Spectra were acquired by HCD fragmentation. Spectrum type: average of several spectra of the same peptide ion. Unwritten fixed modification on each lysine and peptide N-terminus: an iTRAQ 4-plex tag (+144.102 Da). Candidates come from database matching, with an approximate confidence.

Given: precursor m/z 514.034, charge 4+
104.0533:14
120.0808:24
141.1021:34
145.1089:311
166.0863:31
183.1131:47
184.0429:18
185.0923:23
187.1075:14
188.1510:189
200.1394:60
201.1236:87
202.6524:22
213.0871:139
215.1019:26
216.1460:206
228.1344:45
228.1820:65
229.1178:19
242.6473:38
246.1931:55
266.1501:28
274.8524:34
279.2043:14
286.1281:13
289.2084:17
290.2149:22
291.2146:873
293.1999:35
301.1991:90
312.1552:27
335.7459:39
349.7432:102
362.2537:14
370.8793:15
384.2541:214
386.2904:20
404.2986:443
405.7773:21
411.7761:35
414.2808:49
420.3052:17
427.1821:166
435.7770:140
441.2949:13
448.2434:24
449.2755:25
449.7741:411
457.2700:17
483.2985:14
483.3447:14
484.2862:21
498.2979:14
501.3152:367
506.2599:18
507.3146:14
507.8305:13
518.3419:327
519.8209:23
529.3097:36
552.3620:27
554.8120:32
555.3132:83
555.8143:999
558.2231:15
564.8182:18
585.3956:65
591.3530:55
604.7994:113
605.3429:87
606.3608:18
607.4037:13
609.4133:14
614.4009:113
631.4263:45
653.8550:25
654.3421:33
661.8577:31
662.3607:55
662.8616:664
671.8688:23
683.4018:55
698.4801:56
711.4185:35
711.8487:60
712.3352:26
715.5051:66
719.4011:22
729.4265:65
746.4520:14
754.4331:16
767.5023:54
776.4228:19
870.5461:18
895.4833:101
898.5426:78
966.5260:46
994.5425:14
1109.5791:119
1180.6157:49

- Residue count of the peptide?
  A total of 14 residues.

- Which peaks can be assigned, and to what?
  y1 +K (291.2146) | y2 +I (404.2986) | y2^2 (202.6524) | y3 +N (518.3419) | y4 +L (631.4263) | y5 +D (746.4520) | b1 +A (216.1460) | b3 +PK (585.3956) | b3^2 (293.1999) | b4 +I (698.4801) | b4^2 (349.7432) | b8^2 (604.7994) | b9^2 +V (654.3421) | b10^2 +D (711.8487) | y2-18 (386.2904) | y3-17 (501.3152) | y4-17 (614.4009) | y5-17 (729.4265) | b5-98 (767.5023) | b5-98^2 (384.2541) | b6-98 (898.5426) | b6-98^2 (449.7741) | b7-98^2 (498.2979) | b8-98^2 (555.8143) | b9-98^2 (605.3429) | b10-98^2 (662.8616) | b11-98^2 (719.4011) | b12-98^2 (776.4228) | a1 (188.1510) | int. PD-28 (185.0923) | int. DV-28 (187.1075) | int. LN-28 (200.1394) | int. DL-28 (201.1236) | int. PD (213.0871) | int. DV (215.1019) | int. LN (228.1344) | int. DL (229.1178) | int. PDV (312.1552) | int. PDVD (427.1821) | int. PKI (483.3447) | Imm-M (104.0533) | tag ion (145.1089)

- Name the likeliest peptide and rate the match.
  APKIS[+79.9663]MPDVDLNIK
Confidence in the match: firm

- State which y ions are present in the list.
  y1, y2, y3, y4 and y5.

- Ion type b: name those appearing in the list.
  b1, b3, b4, b8, b9 and b10.